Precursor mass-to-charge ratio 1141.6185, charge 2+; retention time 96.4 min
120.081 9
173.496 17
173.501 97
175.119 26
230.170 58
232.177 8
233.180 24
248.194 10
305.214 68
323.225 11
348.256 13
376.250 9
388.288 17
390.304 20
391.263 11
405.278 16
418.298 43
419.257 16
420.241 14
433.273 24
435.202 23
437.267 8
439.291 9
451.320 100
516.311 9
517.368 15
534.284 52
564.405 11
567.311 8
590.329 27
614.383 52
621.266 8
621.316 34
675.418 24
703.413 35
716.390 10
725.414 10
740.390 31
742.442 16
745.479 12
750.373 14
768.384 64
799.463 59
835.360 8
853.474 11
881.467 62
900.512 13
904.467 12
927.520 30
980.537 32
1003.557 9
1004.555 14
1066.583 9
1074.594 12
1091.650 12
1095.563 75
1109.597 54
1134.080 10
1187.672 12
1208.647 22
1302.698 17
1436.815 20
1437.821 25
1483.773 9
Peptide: (tmtpro)-NDSFIVDLFQGQYK(tmtpro)
P(correct): 99%
Molecular formula: C93[13C]14H162N20[15N]4O30 | Monoisotopic mass: 2281.2240 Da | Precursor mass error: -0.7 ppm | Intensity explained: 51% | Backbone bonds with an ion: 13 of 13 | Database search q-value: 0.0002 | Species: Rattus norvegicus | Precursor neutral mass: 2281.222 Da
Interpreted peaks:
120.081 9 immonium F
173.496 17 n/a
173.501 97 n/a
175.119 26 n/a
230.170 58 n/a
232.177 8 n/a
233.180 24 n/a
248.194 10 n/a
305.214 68 intact tag
323.225 11 n/a
348.256 13 n/a
376.250 9 n/a
388.288 17 n/a
390.304 20 n/a
391.263 11 a1
405.278 16 n/a
418.298 43 n/a
419.257 16 b1
420.241 14 n/a
433.273 24 n/a
435.202 23 n/a
437.267 8 n/a
439.291 9 n/a
451.320 100 y1
516.311 9 n/a
517.368 15 n/a
534.284 52 b2
564.405 11 n/a
567.311 8 n/a
590.329 27 n/a
614.383 52 y2
621.266 8 n/a
621.316 34 b3
675.418 24 n/a
703.413 35 n/a
716.390 10 n/a
725.414 10 y3-NH3
740.390 31 a4
742.442 16 y3
745.479 12 n/a
750.373 14 b4-H2O
768.384 64 b4
799.463 59 y4
835.360 8 n/a
853.474 11 a5
881.467 62 b5
900.512 13 n/a
904.467 12 n/a
927.520 30 y5
980.537 32 b6
1003.557 9 n/a
1004.555 14 n/a
1066.583 9 n/a
1074.594 12 y6
1091.650 12 n/a
1095.563 75 b7
1109.597 54 n/a
1134.080 10 n/a
1187.672 12 y7
1208.647 22 b8
1302.698 17 y8
1436.815 20 n/a
1437.821 25 n/a
1483.773 9 b10

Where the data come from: Origin (species): Rattus norvegicus. Conditions of this sample: material: whole brain. Protein digestion was performed with trypsin. Acquisition details: instrument Orbitrap Fusion, fragmentation HCD.